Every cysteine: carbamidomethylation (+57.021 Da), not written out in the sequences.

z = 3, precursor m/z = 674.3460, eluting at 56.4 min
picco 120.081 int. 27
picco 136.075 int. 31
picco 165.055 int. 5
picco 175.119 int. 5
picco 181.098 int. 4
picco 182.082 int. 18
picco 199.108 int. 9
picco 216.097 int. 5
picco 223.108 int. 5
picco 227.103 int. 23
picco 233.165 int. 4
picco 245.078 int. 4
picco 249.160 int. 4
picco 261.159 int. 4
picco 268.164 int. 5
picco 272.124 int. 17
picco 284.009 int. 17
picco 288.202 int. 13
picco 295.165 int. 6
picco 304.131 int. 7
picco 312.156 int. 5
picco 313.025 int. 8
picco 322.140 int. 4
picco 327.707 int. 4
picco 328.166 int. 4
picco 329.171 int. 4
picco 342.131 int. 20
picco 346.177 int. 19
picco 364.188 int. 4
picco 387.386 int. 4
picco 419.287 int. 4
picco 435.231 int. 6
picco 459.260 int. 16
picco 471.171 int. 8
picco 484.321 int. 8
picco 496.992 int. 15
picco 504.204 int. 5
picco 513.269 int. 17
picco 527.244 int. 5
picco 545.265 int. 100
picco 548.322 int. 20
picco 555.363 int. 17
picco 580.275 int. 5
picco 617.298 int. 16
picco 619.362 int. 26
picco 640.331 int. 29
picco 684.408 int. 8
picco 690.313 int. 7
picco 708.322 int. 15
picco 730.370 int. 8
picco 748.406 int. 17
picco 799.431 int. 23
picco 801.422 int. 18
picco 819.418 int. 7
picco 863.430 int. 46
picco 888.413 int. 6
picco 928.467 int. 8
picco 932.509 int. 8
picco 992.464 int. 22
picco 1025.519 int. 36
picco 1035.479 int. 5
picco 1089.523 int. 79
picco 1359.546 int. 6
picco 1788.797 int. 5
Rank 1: VGDLLASYIPEDEALM(ox)LR
Conf.: confident
Modifications: oxidation on M16; Theoretical neutral mass: 2020.0187 Da; Precursor mass error: -1.2 ppm; Bond coverage: 11 of 17; From protein: Sodium channel modifier 1 (SCNM1, Q9BWG6)
Explained peaks:
m/z 175.119: y1 +R
m/z 288.202: y2 +L
m/z 435.231: y3 +M(ox)
m/z 548.322: y4 +L
m/z 619.362: y5 +A
m/z 748.406: y6 +E
m/z 863.430: y7 +D
m/z 992.464: y8 +E
m/z 1089.523: y9 +P
m/z 545.265: y9++
m/z 272.124: b3 +VGD
m/z 819.418: b8
m/z 932.509: b9 +I
m/z 484.321: y4-CH4SO
m/z 555.363: y5-CH4SO
m/z 799.431: y7-CH4SO
m/z 928.467: y8-CH4SO
m/z 1025.519: y9-CH4SO
m/z 513.269: y9-CH4SO++
m/z 801.422: b8-H2O
m/z 199.108: int(PE-CO)
m/z 227.103: int(PE)
m/z 245.078: int(ED)
m/z 304.131: int(ASY-H2O)
m/z 322.140: int(ASY)
m/z 342.131: int(PED)
m/z 346.177: int(SYI-H2O)
m/z 364.188: int(SYI)
m/z 471.171: int(PEDE)
m/z 136.075: imm Y

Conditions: Organism: Homo sapiens. Proteins were proteolysed with trypsin. The spectra were recorded with HCD fragmentation.